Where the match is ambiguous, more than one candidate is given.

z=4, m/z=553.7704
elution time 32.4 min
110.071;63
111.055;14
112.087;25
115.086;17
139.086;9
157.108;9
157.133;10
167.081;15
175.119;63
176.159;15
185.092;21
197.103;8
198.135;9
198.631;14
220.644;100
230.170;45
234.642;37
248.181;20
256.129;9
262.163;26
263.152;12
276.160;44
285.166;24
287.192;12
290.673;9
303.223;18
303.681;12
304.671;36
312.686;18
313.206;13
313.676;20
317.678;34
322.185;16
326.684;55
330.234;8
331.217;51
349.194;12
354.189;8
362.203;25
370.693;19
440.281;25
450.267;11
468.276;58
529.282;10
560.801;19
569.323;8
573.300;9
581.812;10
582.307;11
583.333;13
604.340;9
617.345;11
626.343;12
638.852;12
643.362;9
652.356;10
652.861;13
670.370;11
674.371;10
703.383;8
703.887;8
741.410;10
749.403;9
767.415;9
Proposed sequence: [+229.1629]-THTTALAGRS[+79.9663]PS[+79.9663]PASGRR
P(correct): 60%
Also possible: [+229.1629]-THTT[+79.9663]ALAGRSPS[+79.9663]PASGRR (confidence 35%)
Taxon: Homo sapiens
Observed mass: 2211.052 Da
Fragment assignments, taking the likeliest candidate: 175.119 y1, 643.362 y6, 322.185 y6++, 331.217 b1, 468.276 b2, 234.642 b2++, 569.323 b3, 285.166 b3++, 670.370 b4, 741.410 b5, 157.108 y1-H2O, 450.267 b2-H2O, 276.160 b3-H2O++, 652.356 b4-H2O, 326.684 b4-H2O++, 362.203 b5-H2O++, 604.340 b10-H3PO4++, 652.861 b11-H3PO4++, 303.223 a1, 440.281 a2, 256.129 int(PAS), 110.071 immonium H, 112.087 immonium R-NH3, 230.170 whole tag

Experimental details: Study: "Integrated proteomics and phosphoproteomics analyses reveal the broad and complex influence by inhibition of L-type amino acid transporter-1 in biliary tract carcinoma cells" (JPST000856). In terms of species, the sample is from Homo sapiens. Conditions of this sample: strain: KKU-100; material: biliary tract cancer cells; extract: IMAC phosphopeptide enrichment. Proteins were digested with trypsin. The instrument used was Q Exactive.